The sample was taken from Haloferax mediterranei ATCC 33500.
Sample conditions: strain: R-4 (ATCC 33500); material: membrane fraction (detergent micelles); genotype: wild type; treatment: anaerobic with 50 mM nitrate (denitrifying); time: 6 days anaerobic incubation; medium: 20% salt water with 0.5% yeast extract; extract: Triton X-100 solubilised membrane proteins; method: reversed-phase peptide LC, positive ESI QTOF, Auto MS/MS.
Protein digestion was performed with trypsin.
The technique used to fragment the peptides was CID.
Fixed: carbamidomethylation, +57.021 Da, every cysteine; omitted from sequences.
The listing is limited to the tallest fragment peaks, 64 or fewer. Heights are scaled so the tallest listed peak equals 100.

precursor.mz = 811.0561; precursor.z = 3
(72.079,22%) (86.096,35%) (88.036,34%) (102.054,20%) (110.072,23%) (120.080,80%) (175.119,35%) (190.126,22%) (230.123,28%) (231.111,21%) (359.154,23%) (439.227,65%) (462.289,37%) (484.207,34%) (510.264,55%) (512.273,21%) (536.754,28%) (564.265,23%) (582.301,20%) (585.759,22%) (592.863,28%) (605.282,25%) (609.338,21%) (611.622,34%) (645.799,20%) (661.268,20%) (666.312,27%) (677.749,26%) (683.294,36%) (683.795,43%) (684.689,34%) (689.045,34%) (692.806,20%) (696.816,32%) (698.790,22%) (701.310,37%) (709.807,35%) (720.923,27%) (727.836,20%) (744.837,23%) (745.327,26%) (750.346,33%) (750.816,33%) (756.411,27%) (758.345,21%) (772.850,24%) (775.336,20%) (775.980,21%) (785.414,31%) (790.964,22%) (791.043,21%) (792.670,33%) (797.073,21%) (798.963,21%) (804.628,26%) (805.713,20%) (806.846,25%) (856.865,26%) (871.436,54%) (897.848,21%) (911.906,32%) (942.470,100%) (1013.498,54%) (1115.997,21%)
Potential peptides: no confident match
Measured neutral mass: 2430.146 Da